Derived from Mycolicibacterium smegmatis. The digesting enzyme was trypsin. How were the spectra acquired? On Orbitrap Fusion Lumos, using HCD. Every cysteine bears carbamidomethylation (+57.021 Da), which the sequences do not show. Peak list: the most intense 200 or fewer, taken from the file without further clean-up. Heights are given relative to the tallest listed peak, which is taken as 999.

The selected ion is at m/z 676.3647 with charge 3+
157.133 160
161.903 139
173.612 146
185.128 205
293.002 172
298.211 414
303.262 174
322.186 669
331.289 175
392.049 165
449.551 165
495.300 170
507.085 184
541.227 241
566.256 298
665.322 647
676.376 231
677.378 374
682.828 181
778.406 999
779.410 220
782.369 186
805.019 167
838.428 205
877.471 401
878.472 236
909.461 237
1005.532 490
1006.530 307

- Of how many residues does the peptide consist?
  19 residues long.

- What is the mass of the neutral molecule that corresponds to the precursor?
  Computed: 2026.072 Da. Method: (m/z − 1.00728) × 3.

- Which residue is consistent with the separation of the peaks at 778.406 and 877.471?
  Gap: 99.065 | Match: valine (V) | Residue mass: 99.068

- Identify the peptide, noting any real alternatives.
  ALLAPADDAALQVIVEDFR
Assignment confidence: near certain, 99%

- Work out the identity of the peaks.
  322.186 y2 +FR
566.256 y4 +ED
665.322 y5 +V
778.406 y6 +I
877.471 y7 +V
1005.532 y8 +Q
185.128 b2 +AL
298.211 b3 +L
838.428 b9
909.461 b10 +A
157.133 a2
779.410 y6 isotope
878.472 y7 isotope
1006.530 y8 isotope

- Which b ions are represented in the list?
  b2, b3, b9 and b10.

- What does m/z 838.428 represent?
  The peak at m/z 838.428 is b9: the first 9 residues (ALLAPADDA), charge 1+.

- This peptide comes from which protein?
  Phosphonoacetaldehyde hydrolase (MSMEG_4401, A0R0I8), residues 68 to 86 (shared; other genes: 1).

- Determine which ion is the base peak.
  m/z 778.406 is labelled y6, which refers to the last 6 residues (IVEDFR), charge 1+.